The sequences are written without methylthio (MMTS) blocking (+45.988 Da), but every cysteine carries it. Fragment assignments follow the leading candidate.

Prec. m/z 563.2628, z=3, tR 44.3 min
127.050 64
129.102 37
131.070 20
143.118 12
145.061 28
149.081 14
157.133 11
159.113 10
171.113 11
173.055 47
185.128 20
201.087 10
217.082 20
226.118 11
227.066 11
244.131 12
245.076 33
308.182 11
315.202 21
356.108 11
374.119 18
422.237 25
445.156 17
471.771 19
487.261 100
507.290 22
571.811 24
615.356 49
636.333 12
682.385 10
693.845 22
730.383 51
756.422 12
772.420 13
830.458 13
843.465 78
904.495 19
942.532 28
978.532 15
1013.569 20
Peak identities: 143.118 [internal-AV-CO], 145.061 [a2], 171.113 [internal-AV], 173.055 [b2], 201.087 [internal-EA], 217.082 [internal-DE-CO], 227.066 [internal-DE-H2O], 244.131 [internal-DK], 245.076 [internal-DE], 308.182 [y6^2+], 356.108 [internal-EDE-H2O], 374.119 [internal-EDE], 422.237 [y8^2+], 445.156 [internal-DEEA], 471.771 [y9^2+], 487.261 [y5], 507.290 [y10^2+], 571.811 [y11^2+], 615.356 [y6], 636.333 [y12^2+], 693.845 [y13^2+], 730.383 [y7], 843.465 [y8], 942.532 [y9], 1013.569 [y10]
Matches:
1) GDEDEEAVLDKPASGR: confident
Mods: none; Molecular formula: C68H110N20O30; Cleavages seen: 10 of 15; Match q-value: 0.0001; Protein: DEAD-box RNA helicase (AXG93_3310s1060, A0A176W0W1); Observed mass: 1686.767 Da; Order not fixed by the main ion series: G1-D2, P12-R16

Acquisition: The analysed material came from Marchantia polymorpha. Digest: trypsin. Instrument = Orbitrap Exploris 480; fragmentation = HCD.